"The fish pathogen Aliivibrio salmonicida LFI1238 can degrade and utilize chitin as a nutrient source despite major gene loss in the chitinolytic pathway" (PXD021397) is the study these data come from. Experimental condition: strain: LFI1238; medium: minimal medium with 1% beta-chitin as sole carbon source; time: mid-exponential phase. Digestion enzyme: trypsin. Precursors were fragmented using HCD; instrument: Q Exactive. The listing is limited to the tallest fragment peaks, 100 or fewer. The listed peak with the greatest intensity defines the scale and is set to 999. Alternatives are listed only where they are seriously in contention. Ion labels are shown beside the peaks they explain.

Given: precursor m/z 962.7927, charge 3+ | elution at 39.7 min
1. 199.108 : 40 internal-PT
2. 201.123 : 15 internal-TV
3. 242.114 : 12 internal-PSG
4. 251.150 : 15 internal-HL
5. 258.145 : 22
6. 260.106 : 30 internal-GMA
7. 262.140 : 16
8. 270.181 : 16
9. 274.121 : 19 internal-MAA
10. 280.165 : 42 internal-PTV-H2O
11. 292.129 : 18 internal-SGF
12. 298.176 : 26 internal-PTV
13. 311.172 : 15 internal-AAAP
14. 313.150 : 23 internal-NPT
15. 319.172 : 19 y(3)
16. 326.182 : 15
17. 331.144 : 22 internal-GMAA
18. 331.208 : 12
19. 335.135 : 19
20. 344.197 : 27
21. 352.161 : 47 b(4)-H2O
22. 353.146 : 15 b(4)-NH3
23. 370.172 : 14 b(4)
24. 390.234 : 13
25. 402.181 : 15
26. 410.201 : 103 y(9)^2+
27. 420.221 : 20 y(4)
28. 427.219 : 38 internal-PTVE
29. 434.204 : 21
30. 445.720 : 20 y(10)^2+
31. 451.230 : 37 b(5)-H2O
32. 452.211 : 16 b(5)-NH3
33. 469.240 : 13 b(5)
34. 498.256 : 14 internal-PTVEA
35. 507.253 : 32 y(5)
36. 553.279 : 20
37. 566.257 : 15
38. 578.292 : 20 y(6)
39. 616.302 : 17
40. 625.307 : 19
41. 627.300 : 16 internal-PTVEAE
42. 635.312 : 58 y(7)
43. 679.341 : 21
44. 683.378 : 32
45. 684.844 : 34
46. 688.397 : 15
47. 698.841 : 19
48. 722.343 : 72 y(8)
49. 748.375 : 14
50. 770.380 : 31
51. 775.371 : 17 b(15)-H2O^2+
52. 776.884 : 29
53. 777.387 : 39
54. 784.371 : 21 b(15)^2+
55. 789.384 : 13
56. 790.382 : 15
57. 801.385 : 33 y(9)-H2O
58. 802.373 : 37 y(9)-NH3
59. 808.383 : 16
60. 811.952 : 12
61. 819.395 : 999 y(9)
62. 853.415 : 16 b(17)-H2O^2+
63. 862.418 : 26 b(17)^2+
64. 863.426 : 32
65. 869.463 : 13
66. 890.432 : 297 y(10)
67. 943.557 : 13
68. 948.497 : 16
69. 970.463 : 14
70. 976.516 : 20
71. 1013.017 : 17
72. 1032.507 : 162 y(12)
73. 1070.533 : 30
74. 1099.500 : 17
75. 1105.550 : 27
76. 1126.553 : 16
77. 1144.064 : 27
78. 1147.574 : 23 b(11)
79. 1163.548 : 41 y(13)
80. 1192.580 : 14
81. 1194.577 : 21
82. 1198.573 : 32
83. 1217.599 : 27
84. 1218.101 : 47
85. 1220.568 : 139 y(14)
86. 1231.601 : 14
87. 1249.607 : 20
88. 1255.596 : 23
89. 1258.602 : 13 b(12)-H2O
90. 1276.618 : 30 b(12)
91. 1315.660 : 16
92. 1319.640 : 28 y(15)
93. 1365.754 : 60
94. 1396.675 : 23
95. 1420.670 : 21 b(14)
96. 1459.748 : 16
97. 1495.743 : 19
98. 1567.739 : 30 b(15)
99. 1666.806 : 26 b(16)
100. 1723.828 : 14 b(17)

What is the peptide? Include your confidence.
- GNPTVEAEVHLESGFVGMAAAPSGASTGSR: 0.99

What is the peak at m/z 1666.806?
Peak at m/z 1666.806, assigned b(16): the first 16 residues (GNPTVEAEVHLESGFV), charge 1+.

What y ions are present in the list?
y3, y4, y5, y6, y7, y8, y9, y10, y12, y13, y14 and y15.

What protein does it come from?
Enolase (eno, B6EKL8), residues 17 to 46.